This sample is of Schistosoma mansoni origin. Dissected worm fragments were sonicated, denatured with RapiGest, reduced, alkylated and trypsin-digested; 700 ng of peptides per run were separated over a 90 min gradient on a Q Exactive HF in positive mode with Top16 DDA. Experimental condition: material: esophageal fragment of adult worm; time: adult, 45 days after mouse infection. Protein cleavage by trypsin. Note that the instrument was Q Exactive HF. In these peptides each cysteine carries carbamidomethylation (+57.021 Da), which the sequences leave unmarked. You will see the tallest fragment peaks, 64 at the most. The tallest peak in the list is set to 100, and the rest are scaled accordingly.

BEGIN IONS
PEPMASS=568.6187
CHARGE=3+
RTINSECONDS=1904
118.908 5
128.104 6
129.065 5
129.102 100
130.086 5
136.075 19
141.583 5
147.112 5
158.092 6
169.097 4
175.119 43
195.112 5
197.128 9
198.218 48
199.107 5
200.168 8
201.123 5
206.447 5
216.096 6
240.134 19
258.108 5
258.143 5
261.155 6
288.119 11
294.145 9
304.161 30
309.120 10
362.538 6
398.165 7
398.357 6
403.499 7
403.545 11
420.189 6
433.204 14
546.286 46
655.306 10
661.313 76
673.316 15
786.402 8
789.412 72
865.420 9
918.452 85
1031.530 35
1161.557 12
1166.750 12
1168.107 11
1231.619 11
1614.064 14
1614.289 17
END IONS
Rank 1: KEQSAEIEKDLEER (very strong, 99%)
Modified residues: none
Chemical formula: C70H118N20O29
Calculated monoisotopic mass: 1702.8374 Da
Precursor error: -1.8 ppm
Share of listed intensity explained: 57%
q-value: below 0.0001
From protein: Tropomyosin-1 (A0A5K4FBW8)
Neutral mass: 1702.834 Da
Residues whose order the peaks leave open: K1-E2, Q3-S4, A5-E6
Annotation: y1-NH3 = 158.092; y1 = 175.119; int QS = 216.096; b2-H2O = 240.134; int EQ = 258.108; b2 = 258.143; int SAE = 288.119; y2 = 304.161; y3 = 433.204; y4 = 546.286; b6-H2O = 655.306; y5 = 661.313; b6 = 673.316; b7 = 786.402; y6 = 789.412; y7 = 918.452; y8 = 1031.530; y10 = 1231.619